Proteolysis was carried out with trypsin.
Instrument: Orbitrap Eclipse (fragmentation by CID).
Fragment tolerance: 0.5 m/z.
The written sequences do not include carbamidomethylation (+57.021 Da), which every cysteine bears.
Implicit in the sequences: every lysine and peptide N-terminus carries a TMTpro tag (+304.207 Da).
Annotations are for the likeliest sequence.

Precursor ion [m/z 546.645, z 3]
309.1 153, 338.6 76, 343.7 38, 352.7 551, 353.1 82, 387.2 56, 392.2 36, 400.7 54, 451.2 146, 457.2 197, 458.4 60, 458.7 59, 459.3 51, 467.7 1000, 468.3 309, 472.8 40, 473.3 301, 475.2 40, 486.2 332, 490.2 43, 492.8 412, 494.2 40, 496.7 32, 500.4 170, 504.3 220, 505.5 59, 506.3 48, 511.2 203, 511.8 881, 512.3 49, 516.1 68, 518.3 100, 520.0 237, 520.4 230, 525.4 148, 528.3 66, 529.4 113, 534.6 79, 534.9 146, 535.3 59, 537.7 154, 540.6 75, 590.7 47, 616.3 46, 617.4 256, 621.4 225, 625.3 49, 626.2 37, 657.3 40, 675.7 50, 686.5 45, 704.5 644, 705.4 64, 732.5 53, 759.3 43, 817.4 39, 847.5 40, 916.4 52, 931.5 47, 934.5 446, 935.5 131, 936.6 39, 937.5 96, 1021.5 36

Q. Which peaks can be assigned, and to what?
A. 387.2 = y3 +VLR | 621.4 = y5 +YA | 934.5 = y8 +PSE | 467.7 = y8²⁺ | 1021.5 = y9 +S | 511.2 = y9²⁺ | 504.3 = b2 +AQ | 617.4 = b3 +L | 704.5 = b4 +S | 486.2 = b2-H2O | 686.5 = b4-H2O | 500.4 = b7-H2O²⁺ | 705.4 = b4 isotope | 935.5 = y8 isotope

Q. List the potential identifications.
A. AQLSPSEYAVLR, 0.99

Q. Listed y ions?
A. y3, y5, y8 and y9.

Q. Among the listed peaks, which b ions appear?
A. b2, b3 and b4.

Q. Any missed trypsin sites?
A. There are none.

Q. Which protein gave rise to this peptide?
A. peptide-methionine (R)-S-oxide reductase (KY5_6259, A0A291QIC4), residues 14 to 25.